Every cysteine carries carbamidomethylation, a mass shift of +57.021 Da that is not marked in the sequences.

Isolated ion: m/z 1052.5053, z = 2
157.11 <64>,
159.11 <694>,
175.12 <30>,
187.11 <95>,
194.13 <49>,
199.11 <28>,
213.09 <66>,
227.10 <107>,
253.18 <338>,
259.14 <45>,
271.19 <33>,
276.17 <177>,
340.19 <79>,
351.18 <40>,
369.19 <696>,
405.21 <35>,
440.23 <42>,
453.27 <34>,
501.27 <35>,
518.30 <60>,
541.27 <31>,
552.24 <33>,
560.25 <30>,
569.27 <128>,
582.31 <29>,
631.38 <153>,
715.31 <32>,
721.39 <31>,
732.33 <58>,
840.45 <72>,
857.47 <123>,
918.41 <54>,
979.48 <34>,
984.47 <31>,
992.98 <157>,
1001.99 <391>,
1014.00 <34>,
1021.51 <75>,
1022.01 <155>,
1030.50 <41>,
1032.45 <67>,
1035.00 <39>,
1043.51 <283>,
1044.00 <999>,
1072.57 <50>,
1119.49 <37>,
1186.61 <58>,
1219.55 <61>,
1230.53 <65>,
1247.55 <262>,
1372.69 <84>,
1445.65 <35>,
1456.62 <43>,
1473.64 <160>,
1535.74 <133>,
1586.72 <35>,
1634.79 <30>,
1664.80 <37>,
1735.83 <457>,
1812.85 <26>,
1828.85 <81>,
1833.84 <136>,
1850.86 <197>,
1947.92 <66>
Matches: {"RPDAEYWNSQPEILERT": 0.99}
Molecular formula: C92H138N26O31; Theoretical neutral mass: 2103.0021 Da; Precursor mass error: -2.9 ppm; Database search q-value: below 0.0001
Identified fragments: y2 +RT 276.17; y3 +E 405.21; y4 +L 518.30; y5 +I 631.38; y7 +PE 857.47; y9 +SQ 1072.57; y10 +N 1186.61; y11 +W 1372.69; y12 +Y 1535.74; y13 +E 1664.80; y14 +A 1735.83; y15 +D 1850.86; y16 +P 1947.92; b3 +RPD 369.19; b4 +A 440.23; b5 +E 569.27; b6 +Y 732.33; b7 +W 918.41; b8 +N 1032.45; b9 +S 1119.49; b9^2 560.25; b10 +Q 1247.55; b12 +PE 1473.64; b13 +I 1586.72; b15 +LE 1828.85; b16^2 +R 992.98; y2-NH3 259.14; y4-NH3 501.27; y7-NH3 840.45; y15-NH3 1833.84; b3-H2O 351.18; b5-NH3 552.24; b6-NH3 715.31; b10-NH3 1230.53; b12-NH3 1456.62; b16-NH3^2 984.47; a5 541.27; a10 1219.55; a12 1445.65; prec-H2O^2 1043.51; prec-NH3^2 1044.00; PE-CO internal 199.11; PD internal 213.09; PE internal 227.10; PEI internal 340.19; PEIL internal 453.27; PEILE internal 582.31

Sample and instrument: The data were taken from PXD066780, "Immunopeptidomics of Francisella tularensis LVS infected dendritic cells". No protease was added before measurement. MS used: Q Exactive.